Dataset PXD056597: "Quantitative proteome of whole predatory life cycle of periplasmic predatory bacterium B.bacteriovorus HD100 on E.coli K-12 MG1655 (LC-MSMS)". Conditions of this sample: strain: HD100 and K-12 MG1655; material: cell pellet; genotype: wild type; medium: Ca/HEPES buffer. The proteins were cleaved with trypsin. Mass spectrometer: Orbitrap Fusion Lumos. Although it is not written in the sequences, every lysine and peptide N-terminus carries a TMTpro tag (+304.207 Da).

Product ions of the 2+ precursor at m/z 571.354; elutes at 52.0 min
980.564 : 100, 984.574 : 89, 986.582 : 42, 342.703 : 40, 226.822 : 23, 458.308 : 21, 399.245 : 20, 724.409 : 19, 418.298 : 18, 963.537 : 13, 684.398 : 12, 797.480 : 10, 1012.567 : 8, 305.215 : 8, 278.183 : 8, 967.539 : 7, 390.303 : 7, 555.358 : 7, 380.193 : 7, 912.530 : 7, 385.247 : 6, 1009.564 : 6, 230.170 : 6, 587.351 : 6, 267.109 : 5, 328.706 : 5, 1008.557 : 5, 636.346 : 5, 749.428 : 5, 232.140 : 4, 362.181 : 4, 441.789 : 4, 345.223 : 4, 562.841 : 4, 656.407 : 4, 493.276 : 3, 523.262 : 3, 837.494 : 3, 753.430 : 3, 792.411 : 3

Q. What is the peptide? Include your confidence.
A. IHELIGR, probability 99%

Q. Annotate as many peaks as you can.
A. 232.140 -> y2 | 305.215 -> tag ion | 345.223 -> y3 | 362.181 -> internal-HEL-H2O | 380.193 -> internal-HEL | 390.303 -> a1 | 399.245 -> b4++ | 418.298 -> b1 | 458.308 -> y4 | 493.276 -> internal-HELI | 555.358 -> b2 | 562.841 -> precursor-NH3++ | 587.351 -> y5 | 656.407 -> a3 | 684.398 -> b3 | 724.409 -> y6 | 797.480 -> b4

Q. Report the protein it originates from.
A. RNA polymerase sigma factor SigA (rpoD, Q6MR57), residues 203 to 209.

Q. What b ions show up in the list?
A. b1, b2, b3 and b4.

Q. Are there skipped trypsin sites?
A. Missed cleavages: none.